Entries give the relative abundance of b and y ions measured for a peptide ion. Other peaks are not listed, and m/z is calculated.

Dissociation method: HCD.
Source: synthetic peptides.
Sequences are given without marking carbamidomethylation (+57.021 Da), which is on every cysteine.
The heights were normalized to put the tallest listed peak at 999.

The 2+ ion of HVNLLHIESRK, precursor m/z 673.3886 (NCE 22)
237.13 Th / 831 (b2)
390.25 Th / 369 (y3)
555.32 Th / 211 (y9^2+)
577.35 Th / 264 (b5)
600.34 Th / 338 (b10^2+)
604.86 Th / 333 (y10^2+)
769.43 Th / 459 (y6)
882.52 Th / 224 (y7)
956.53 Th / 349 (b8)
995.60 Th / 170 (y8)
1109.64 Th / 999 (y9)

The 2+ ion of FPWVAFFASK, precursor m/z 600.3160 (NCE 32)
147.11 Th / 120 (y1)
234.14 Th / 197 (y2)
245.13 Th / 280 (b2)
305.18 Th / 149 (y3)
431.21 Th / 156 (b3)
452.25 Th / 170 (y4)
478.26 Th / 41 (y8^2+)
526.78 Th / 999 (y9^2+)
530.28 Th / 63 (b4)
599.32 Th / 217 (y5)
601.31 Th / 79 (b5)
670.36 Th / 723 (y6)
748.38 Th / 47 (b6)
769.42 Th / 785 (y7)
955.50 Th / 798 (y8)
1052.56 Th / 90 (y9)

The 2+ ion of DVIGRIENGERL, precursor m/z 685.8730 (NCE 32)
132.10 Th / 112 (y1)
215.10 Th / 210 (b2)
288.20 Th / 134 (y2)
328.19 Th / 39 (b3)
385.21 Th / 19 (b4)
417.25 Th / 104 (y3)
474.27 Th / 45 (y4)
493.77 Th / 35 (y8^2+)
522.28 Th / 51 (y9^2+)
541.31 Th / 110 (b5)
578.83 Th / 69 (y10^2+)
588.31 Th / 173 (y5)
620.33 Th / 276 (b11^2+)
628.36 Th / 999 (y11^2+)
717.35 Th / 111 (y6)
783.44 Th / 167 (b7)
830.44 Th / 240 (y7)
954.50 Th / 52 (b9)
1083.54 Th / 183 (b10)